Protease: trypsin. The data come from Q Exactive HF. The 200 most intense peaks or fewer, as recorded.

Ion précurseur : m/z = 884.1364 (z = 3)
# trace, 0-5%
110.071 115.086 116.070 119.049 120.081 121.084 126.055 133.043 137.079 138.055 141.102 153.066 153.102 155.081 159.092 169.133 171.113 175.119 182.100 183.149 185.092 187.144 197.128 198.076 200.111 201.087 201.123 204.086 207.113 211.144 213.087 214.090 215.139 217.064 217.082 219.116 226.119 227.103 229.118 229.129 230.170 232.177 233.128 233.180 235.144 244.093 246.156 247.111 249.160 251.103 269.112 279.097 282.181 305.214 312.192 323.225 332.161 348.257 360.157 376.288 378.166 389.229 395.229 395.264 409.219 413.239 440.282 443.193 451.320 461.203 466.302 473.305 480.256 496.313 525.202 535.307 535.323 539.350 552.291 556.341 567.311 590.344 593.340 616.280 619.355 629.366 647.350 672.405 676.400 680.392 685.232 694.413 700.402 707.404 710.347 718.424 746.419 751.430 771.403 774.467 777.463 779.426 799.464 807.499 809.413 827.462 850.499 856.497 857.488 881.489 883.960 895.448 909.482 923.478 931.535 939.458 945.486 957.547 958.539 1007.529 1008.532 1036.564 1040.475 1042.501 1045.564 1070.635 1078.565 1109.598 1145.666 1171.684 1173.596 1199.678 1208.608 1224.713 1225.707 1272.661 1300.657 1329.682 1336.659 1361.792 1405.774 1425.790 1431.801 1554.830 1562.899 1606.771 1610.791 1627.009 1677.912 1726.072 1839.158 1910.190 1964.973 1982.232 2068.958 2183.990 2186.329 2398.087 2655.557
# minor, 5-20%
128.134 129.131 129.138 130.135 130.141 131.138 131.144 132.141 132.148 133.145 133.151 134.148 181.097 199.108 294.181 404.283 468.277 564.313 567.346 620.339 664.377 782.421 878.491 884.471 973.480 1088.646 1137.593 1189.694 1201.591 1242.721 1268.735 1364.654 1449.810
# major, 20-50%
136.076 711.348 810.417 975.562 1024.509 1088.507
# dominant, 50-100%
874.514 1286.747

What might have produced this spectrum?
(tmtpro)-VC(cam)M(ox)VYDLYPTLTPLAIAYAR (confidence 99%)

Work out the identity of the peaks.
128.134 = reporter ion | 129.131 = reporter ion | 129.138 = reporter ion | 130.135 = reporter ion | 130.141 = reporter ion | 131.138 = reporter ion | 131.144 = reporter ion | 132.141 = reporter ion | 132.148 = reporter ion | 133.043 = C(cam) immonium | 133.145 = reporter ion | 133.151 = reporter ion | 134.148 = reporter ion | 136.076 = Y immonium | 137.079 = Y immonium M+1 | 171.113 = internal-PT-CO | 175.119 = y1 | 181.097 = internal-PT-H2O | 182.100 = internal-PT-H2O M+1 | 183.149 = internal-PL-CO | 187.144 = internal-TL-CO | 197.128 = internal-TL-H2O | 199.108 = internal-PT | 200.111 = internal-PT M+1 | 201.123 = internal-DL-CO | 211.144 = internal-PL | 215.139 = internal-TL | 219.116 = internal-M(ox)V-CO | 229.118 = internal-DL | 229.129 = y2-NH3 | 246.156 = y2 | 247.111 = internal-M(ox)V | 251.103 = internal-YD-CO | 279.097 = internal-YD | 282.181 = internal-PLA | 294.181 = internal-PTL-H2O | 305.214 = intact tag | 312.192 = internal-PTL | 376.288 = a1 | 378.166 = internal-VYD | 395.264 = internal-PLAI | 404.283 = b1 | 409.219 = y3 | 413.239 = internal-PTLT | 466.302 = internal-PLAIA | 480.256 = y4 | 525.202 = internal-M(ox)VYD | 564.313 = b2 | 593.340 = y5 | 629.366 = internal-PLAIAY | 647.350 = y6-NH3 | 664.377 = y6 | 711.348 = b3 | 746.419 = b4-CH4SO | 777.463 = y7 | 782.421 = a4 | 810.417 = b4 | 857.488 = y8-NH3 | 874.514 = y8 | 909.482 = b5-CH4SO | 945.486 = a5 | 957.547 = y9-H2O | 958.539 = y9-NH3 | 973.480 = b5 | 975.562 = y9 | 1024.509 = b6-CH4SO | 1070.635 = y10-H2O | 1088.507 = b6 | 1088.646 = y10 | 1137.593 = b7-CH4SO | 1171.684 = y11-H2O | 1173.596 = a7 | 1189.694 = y11 | 1201.591 = b7 | 1268.735 = y12-H2O | 1286.747 = y12 | 1300.657 = b8-CH4SO | 1336.659 = a8 | 1364.654 = b8 | 1431.801 = y13-H2O | 1449.810 = y13 | 1562.899 = y14 | 1677.912 = y15

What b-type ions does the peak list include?
b1, b2, b3, b4, b5, b6, b7 and b8.

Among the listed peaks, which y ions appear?
y1, y2, y3, y4, y5, y6, y7, y8, y9, y10, y11, y12, y13, y14 and y15.

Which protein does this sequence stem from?
Bifunctional purine biosynthesis protein ATIC (Atic, O35567), residues 286 to 305.